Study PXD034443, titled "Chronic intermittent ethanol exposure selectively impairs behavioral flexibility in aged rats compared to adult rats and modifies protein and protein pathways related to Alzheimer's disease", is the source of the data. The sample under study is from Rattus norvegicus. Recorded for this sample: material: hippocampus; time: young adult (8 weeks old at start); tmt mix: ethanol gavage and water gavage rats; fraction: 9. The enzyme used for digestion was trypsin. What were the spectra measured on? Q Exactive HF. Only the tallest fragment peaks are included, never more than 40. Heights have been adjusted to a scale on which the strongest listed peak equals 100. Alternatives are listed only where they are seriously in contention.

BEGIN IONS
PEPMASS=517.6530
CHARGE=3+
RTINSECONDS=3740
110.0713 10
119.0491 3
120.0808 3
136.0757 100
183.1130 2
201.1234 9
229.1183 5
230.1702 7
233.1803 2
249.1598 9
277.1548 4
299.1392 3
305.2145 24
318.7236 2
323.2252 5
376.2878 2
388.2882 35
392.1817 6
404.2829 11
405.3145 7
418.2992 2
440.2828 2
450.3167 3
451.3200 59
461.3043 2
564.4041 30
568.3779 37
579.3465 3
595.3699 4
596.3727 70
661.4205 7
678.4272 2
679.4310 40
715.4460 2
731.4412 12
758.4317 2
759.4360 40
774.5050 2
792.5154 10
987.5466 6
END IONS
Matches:
* K[+304.2071]YYLDLK[+304.2071], moderate, 80%
Neutral mass: 1549.937 Da
Matched peaks:
immonium Y: 136.0757
b2: 596.3727
y1: 451.3200
y3: 679.4310
b3: 759.4360
a2: 568.3779
y2: 564.4041
tag ion: 305.2145
a3: 731.4412
y4: 792.5154
int YL-CO: 249.1598
int LD-CO: 201.1234
a1: 405.3145
y3-H2O: 661.4205
b5: 987.5466
int YLD: 392.1817
int LD: 229.1183
int YL: 277.1548
b2-NH3: 579.3465
y4-H2O: 774.5050